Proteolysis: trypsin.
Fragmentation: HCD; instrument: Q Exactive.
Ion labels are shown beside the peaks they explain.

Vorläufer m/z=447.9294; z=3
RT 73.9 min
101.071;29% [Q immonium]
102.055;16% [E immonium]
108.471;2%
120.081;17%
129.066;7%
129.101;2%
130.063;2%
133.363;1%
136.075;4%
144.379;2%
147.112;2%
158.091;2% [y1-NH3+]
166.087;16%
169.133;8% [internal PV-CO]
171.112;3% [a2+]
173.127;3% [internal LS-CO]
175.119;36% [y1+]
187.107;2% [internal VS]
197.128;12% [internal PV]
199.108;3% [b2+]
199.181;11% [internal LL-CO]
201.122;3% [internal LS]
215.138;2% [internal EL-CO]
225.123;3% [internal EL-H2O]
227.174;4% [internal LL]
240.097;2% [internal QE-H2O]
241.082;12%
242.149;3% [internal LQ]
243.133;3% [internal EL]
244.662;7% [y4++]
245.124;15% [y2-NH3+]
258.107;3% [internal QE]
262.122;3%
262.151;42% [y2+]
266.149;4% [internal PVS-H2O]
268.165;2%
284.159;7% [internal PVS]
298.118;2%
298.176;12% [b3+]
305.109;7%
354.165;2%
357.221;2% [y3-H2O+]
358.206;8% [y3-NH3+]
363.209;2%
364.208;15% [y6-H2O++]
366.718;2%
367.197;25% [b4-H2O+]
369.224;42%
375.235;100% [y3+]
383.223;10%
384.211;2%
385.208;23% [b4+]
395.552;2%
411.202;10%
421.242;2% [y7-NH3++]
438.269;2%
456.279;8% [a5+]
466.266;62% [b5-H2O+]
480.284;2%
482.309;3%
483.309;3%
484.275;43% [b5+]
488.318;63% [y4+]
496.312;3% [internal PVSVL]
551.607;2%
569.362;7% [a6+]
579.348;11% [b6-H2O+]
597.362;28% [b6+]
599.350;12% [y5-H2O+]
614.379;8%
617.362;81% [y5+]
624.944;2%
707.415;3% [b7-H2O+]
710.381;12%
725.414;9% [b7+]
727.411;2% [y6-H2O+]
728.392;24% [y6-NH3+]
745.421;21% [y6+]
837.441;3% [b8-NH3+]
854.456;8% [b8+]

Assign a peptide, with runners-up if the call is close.
TPVSVLQELLSR, 99%

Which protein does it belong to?
DRBM domain-containing protein (PSYICH_LOCUS886, A0A9P0G787), residues 66 to 77.

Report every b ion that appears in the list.
b2, b3, b4, b5, b6, b7 and b8.